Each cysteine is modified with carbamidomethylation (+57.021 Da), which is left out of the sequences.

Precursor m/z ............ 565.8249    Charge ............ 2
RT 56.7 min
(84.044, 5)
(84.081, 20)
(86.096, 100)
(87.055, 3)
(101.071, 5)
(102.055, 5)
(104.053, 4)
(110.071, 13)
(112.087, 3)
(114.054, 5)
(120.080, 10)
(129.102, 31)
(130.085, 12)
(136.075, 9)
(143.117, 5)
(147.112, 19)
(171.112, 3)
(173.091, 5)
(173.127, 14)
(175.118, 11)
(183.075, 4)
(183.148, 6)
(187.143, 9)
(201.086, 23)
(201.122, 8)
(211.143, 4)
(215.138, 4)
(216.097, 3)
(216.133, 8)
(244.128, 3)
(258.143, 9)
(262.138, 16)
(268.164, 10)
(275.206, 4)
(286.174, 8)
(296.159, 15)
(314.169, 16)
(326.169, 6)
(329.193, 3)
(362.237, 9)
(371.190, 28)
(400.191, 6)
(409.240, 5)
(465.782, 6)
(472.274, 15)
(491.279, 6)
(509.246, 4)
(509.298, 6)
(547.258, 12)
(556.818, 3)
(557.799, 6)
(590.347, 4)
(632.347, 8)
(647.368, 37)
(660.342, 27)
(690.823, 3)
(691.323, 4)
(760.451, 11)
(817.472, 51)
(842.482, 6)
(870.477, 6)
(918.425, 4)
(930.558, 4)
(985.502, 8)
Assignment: [Acetyl]-ASLGIGVESKK, 0.99
Mods: acetylation on the N-terminus | Elemental formula: C49H87N13O17 | Theoretical neutral mass: 1129.6343 Da | Precursor error: +0.8 ppm | Matched intensity: 68% | Taxon: Sparus aurata | Order not fixed by the main ion series: none
Labelled peaks: 84.044 [immonium E-H2O], 84.081 [immonium K-NH3], 86.096 [immonium L/I], 102.055 [immonium E], 114.054 [b1], 129.102 [y1-H2O], 130.085 [y1-NH3], 143.117 [LG-CO internal], 147.112 [y1], 171.112 [LG internal], 173.091 [a2], 173.127 [SL-CO internal], 183.075 [b2-H2O], 201.086 [b2], 201.122 [SL internal], 216.133 [SK internal], 258.143 [SLG internal], 275.206 [y2], 286.174 [a3], 296.159 [b3-H2O], 314.169 [b3], 362.237 [y3], 371.190 [b4], 409.240 [y8++], 465.782 [y9++], 491.279 [y4], 509.298 [y10++], 556.818 [precursor-H2O++], 590.347 [y5], 647.368 [y6], 760.451 [y7], 817.472 [y8], 930.558 [y9]

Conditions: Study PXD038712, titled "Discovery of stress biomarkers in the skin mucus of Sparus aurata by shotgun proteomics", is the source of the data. Species sampled: Sparus aurata. The protease used was trypsin. The peptides were measured on Q Exactive.